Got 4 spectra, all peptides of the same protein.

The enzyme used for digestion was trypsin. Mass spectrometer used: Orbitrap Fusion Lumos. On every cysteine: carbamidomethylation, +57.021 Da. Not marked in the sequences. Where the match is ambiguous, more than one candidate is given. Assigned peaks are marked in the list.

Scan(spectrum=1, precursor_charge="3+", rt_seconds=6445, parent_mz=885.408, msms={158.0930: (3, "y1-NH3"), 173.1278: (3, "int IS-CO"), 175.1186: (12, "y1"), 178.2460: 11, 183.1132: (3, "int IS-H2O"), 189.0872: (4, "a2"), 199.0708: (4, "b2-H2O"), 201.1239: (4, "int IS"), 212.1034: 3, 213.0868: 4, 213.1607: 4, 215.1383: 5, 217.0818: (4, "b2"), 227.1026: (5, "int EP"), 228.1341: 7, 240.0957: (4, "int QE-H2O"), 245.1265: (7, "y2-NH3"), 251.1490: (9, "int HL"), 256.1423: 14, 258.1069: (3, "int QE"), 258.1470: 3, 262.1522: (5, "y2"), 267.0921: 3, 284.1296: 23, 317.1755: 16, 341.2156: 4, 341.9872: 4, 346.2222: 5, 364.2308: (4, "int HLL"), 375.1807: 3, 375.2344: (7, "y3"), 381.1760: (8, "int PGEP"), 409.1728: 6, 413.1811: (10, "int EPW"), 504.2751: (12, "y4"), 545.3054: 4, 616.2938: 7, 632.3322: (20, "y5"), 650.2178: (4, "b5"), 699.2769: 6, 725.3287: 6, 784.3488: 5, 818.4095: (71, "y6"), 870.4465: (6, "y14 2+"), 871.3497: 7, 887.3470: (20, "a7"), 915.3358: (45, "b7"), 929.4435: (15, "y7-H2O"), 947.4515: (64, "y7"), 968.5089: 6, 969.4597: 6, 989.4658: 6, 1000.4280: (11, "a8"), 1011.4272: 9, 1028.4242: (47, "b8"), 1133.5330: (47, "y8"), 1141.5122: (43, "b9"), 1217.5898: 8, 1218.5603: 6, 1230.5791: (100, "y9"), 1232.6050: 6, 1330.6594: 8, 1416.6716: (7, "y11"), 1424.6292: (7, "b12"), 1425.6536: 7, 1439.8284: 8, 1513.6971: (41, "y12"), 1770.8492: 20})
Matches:
1. DTSCWQHLLPGEPWEWQEISR, 99%

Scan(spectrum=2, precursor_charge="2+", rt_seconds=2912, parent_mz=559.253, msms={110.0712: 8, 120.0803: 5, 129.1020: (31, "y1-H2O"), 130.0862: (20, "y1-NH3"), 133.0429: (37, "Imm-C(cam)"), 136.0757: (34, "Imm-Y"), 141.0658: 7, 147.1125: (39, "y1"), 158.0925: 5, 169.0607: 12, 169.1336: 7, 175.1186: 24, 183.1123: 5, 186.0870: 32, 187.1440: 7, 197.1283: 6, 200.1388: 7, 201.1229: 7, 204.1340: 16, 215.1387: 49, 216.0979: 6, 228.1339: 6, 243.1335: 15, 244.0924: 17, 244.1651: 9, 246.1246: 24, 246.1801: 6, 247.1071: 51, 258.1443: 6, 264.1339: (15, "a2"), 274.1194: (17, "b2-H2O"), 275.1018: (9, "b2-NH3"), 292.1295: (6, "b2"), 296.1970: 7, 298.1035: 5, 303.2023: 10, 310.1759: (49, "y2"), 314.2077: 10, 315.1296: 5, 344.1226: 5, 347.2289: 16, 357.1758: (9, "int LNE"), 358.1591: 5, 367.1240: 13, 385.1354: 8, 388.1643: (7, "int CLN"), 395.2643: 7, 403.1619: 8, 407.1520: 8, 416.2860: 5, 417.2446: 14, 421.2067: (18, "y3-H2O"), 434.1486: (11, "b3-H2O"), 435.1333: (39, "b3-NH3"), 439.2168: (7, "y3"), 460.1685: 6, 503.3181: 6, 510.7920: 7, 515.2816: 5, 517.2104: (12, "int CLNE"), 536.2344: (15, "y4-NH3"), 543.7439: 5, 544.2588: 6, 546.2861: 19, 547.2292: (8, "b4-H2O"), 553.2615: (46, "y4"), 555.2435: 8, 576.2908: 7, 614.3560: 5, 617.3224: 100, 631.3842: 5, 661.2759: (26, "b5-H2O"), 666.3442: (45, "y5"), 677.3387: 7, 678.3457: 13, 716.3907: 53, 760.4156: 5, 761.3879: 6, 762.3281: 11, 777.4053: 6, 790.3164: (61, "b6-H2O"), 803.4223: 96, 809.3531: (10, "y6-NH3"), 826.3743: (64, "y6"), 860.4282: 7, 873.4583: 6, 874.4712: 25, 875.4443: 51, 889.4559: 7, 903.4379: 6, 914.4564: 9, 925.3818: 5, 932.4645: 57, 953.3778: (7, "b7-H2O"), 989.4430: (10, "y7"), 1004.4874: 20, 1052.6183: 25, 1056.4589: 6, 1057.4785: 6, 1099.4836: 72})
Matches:
1. QYCLNEYK, 99%
Probable co-eluting peptide: ANESVAELER, charge 2, m/z 559.28; its peaks: y1 at 175.1186; b2 at 186.0870; b3 at 315.1296; y3 at 417.2446; y4 at 546.2861; y5 at 617.3224; y6 at 716.3907; y7 at 803.4223; y8 at 932.4645

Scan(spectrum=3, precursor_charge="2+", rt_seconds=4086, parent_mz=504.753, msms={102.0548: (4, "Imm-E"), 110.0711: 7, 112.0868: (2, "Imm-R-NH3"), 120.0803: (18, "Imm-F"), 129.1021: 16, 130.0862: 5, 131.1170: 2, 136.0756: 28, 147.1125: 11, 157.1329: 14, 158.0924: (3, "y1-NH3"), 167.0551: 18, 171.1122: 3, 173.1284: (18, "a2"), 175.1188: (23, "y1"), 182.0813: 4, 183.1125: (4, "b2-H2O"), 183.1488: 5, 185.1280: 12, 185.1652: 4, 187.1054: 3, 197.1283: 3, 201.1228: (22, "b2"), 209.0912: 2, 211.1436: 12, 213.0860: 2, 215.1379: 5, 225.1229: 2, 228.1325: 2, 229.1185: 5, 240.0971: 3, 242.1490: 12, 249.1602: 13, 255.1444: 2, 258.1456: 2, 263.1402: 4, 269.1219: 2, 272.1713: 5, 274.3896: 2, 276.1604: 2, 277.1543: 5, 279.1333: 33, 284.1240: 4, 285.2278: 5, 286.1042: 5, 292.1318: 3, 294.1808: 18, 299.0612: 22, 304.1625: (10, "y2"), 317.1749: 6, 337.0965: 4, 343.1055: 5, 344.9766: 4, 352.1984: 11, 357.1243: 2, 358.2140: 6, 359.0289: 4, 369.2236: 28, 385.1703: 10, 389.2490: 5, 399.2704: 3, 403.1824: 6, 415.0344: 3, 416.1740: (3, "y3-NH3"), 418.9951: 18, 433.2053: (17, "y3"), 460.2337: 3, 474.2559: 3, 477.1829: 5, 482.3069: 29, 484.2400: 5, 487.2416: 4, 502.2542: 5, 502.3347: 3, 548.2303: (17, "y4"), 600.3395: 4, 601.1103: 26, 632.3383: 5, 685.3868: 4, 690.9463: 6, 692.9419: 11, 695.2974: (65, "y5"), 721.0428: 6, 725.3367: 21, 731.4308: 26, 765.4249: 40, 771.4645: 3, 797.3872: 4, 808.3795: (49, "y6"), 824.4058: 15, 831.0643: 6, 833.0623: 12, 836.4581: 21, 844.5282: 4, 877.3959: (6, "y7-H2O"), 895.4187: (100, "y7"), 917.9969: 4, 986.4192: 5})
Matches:
1. ISIFDEER, 99%

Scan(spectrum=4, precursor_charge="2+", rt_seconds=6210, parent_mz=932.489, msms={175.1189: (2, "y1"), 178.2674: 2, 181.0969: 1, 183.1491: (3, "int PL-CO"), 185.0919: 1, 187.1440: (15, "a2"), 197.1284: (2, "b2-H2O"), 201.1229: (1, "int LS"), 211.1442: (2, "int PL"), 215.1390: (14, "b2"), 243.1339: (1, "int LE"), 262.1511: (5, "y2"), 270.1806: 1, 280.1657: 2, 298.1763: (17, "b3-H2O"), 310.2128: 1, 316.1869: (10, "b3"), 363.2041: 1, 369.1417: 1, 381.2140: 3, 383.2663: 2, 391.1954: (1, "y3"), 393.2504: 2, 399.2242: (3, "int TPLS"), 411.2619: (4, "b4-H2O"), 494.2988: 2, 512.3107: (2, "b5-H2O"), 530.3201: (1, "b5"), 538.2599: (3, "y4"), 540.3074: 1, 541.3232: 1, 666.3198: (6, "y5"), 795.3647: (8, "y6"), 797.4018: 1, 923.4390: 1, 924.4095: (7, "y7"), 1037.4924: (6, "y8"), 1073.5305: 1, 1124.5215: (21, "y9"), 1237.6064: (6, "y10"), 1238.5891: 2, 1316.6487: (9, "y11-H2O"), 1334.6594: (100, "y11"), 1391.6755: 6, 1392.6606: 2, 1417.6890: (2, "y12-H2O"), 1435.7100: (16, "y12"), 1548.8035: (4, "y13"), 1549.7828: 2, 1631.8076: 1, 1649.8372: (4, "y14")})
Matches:
1. TLTLTPLSLEEQFESR, 99%

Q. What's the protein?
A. Dynein regulatory complex subunit 7 (g.12606, A0A1B6EYQ7, Cuerna arida).

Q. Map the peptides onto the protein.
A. DTSCWQHLLPGEPWEWQEISR (78-98), TLTLTPLSLEEQFESR (241-256), ISIFDEER (416-423), QYCLNEYK (475-482).

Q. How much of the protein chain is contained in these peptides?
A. Covered: 53 of 575 residues = 9%.